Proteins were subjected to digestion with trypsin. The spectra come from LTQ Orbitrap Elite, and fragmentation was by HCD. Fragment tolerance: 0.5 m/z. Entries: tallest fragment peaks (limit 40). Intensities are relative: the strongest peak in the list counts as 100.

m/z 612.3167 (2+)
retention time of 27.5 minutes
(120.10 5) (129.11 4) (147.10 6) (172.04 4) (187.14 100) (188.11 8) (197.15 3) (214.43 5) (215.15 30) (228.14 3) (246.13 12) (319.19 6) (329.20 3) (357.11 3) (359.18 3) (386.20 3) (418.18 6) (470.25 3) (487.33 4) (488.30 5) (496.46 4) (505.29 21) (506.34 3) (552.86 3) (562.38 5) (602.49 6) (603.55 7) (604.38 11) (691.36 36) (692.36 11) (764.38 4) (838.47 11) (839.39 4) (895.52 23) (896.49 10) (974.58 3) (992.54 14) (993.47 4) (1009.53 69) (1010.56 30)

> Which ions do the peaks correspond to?
Imm-F at 120.10, y1-H2O at 129.11, y1 at 147.10, a2 at 187.14, b2-H2O at 197.15, b2 at 215.15, y2-H2O at 228.14, y2 at 246.13, b3 at 329.20, b4 at 386.20, y4 at 418.18, y5-H2O at 487.33, y5-NH3 at 488.30, y6 at 604.38, y7 at 691.36, y7 M+1 at 692.36, y8 at 838.47, y8 M+1 at 839.39, y9 at 895.52, y9 M+1 at 896.49, y10-NH3 at 992.54, y10-NH3 M+1 at 993.47, y10 at 1009.53, y10 M+1 at 1010.56

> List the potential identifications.
* TLNGFSVSGDVK (near certain)

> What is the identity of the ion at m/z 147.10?
The ion observed at m/z 147.10 is y1. It represents the last residue (K), charge 1+.